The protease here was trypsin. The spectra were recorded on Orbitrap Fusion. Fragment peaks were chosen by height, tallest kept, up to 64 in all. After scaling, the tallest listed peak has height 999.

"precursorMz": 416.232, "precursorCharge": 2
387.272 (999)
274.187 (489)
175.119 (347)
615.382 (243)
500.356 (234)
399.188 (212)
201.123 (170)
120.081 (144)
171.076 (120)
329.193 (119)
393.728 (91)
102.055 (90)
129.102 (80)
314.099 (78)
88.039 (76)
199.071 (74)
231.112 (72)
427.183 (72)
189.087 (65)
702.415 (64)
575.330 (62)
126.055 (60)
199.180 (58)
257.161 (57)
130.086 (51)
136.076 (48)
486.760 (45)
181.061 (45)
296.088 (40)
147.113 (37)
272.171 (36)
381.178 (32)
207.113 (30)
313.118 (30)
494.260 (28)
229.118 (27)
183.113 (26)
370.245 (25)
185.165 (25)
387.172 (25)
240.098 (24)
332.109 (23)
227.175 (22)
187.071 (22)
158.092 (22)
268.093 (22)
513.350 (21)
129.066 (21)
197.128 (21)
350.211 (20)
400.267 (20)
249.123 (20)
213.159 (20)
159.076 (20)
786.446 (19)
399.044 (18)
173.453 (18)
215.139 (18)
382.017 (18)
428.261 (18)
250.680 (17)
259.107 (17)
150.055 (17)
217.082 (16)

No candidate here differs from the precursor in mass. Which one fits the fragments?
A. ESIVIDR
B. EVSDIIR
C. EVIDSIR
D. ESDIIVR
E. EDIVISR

Pick D, ESDIIVR. Matched b and y ions stand at 4 for A, 3 for B, 3 for C, 9 for D and 2 for E.

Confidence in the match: very high
Annotated peaks:
Imm-D	88.04
a1	102.06
y1-NH3	158.09
y1	175.12
internal-IV-CO	185.17
a2	189.09
b2-H2O	199.07
internal-II-CO	199.18
internal-DI-CO	201.12
internal-IV	213.16
b2	217.08
internal-II	227.18
internal-DI	229.12
y4++	250.68
y2-NH3	257.16
y2	274.19
b3-H2O	314.10
b3	332.11
y3-NH3	370.25
y3	387.27
b4-H2O	427.18
y4	500.36
y5	615.38
y6	702.42